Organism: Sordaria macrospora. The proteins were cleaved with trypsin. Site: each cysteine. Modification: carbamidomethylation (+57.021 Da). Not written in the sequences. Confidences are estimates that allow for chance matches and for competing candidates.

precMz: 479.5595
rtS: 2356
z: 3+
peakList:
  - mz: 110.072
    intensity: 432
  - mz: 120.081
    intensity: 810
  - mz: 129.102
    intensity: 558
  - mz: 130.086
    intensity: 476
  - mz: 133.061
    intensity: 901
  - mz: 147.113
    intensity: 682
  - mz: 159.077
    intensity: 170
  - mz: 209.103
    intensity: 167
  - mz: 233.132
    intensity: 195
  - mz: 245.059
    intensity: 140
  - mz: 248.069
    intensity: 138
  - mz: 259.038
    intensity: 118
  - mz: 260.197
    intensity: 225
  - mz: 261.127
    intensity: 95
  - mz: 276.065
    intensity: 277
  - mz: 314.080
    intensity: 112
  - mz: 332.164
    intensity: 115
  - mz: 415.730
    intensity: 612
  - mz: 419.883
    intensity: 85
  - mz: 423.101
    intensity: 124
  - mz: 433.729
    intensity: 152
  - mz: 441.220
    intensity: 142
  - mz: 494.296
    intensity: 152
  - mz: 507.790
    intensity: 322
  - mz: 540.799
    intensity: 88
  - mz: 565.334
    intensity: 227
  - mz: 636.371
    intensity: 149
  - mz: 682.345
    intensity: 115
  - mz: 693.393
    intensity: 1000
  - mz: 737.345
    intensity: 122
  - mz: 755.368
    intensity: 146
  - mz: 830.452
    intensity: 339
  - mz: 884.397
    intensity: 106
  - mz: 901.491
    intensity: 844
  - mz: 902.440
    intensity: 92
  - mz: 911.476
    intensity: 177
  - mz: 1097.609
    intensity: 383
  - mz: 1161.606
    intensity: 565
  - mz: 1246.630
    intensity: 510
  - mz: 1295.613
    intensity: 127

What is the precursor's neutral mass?
Subtract 1.00728 from the m/z and multiply the result by 3: 1435.657 Da.

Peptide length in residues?
13 residues in total.

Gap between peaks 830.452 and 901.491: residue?
gap=71.039; residue=alanine (A); residue mass=71.037

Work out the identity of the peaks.
y1+ +K at 147.113; y2+ +L at 260.197; y4+ +SF at 494.296; y5+ +A at 565.334; y6+ +A at 636.371; y7+ +G at 693.393; y8+ +H at 830.452; y8++ at 415.730; y9+ +A at 901.491; y10++ +I at 507.790; y11+ +M(+15.99) at 1161.606; y12+++ +C at 441.220; b2+ +DC at 276.065; b3+ +M(+15.99) at 423.101; y1-H2O+ at 129.102; y1-NH3+ at 130.086; y11-CH4SO+ at 1097.609; a2+ at 248.069; internal-AS at 159.077; internal-AH at 209.103; internal-M(+15.99)I-CO at 233.132; internal-M(+15.99)I at 261.127; internal-M(+15.99)IA at 332.164; immonium H at 110.072; immonium F at 120.081

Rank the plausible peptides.
DCM(+15.99)IAHGAASFLK
Conf.: 0.99